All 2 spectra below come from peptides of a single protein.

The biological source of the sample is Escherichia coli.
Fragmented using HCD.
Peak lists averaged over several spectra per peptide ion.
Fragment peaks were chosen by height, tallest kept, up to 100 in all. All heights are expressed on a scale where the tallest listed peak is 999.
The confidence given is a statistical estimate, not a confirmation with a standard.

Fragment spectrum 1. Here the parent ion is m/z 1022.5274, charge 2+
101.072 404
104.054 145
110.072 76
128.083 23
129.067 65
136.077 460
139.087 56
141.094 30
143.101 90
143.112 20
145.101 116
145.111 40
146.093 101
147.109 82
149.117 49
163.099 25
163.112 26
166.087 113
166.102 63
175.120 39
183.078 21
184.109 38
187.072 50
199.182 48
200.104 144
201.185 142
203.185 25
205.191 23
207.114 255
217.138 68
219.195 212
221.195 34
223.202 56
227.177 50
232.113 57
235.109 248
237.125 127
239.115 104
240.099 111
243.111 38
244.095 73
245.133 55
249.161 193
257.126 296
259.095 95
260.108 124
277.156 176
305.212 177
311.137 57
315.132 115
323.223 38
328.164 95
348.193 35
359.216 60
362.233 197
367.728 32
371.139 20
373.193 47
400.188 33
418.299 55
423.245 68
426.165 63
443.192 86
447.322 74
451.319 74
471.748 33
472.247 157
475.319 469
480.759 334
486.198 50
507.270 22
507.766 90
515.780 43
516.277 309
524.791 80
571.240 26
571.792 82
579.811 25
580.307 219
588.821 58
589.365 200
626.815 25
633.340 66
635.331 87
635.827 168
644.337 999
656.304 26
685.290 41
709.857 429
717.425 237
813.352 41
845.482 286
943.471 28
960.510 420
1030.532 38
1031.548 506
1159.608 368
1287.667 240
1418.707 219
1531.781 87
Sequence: (+304.21)-GINQQDAQQMIIYAF (0.99)
Fragment assignments: 166.09 y1, 237.13 y2, 400.19 y3, 362.23 b1, 475.32 b2, 589.37 b3, 717.43 b4, 845.48 b5, 960.51 b6, 1031.55 b7, 1159.61 b8, 1287.67 b9, 1418.71 b10, 1531.78 b11, 447.32 a2, 315.13 int. QDA, 328.16 int. AQQ, 348.19 int. IYA, 373.19 int. QMI, 443.19 int. QQDA, 486.20 int. NQQD, 101.07 immonium Q, 104.05 immonium M, 136.08 immonium Y, 305.21 cleaved tag

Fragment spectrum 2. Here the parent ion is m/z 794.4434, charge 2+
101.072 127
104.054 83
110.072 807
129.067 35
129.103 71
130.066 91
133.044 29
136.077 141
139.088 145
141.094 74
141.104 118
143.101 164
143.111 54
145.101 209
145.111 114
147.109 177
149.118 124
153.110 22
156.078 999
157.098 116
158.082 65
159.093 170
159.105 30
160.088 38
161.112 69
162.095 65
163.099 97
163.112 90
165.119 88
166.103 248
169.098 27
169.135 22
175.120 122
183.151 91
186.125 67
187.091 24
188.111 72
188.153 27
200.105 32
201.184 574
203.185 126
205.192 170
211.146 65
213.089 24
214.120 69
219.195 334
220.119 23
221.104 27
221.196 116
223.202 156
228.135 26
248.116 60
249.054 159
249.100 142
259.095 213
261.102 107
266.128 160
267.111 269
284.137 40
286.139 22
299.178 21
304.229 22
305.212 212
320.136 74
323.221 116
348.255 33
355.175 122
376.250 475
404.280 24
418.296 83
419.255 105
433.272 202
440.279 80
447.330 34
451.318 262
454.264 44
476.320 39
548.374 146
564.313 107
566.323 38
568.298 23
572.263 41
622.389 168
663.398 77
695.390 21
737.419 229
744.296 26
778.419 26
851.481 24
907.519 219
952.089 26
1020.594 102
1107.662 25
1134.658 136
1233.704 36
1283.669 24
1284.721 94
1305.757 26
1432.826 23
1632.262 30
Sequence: (+304.21)-AVFN(+0.98)GLINVAQH (0.99)
Fragment assignments: 156.08 y1, 284.14 y2, 355.18 y3, 568.30 y5, 851.48 y8, 376.25 b1, 622.39 b3, 737.42 b4, 907.52 b6, 1020.59 b7, 1134.66 b8, 1233.70 b9, 1432.83 b11, 266.13 y2-H2O, 267.11 y2-NH3, 348.26 a1, 447.33 a2, 286.14 int. N(+0.98)GL, 299.18 int. VAQ, 101.07 immonium Q, 110.07 immonium H, 305.21 cleaved tag

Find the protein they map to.
Iron-sulfur cluster assembly protein SufD (sufD, P77689).

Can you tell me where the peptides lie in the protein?
AVFNGLINVAQH (311-322), GINQQDAQQMIIYAF (379-393).

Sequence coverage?
27 of 423 residues (6%).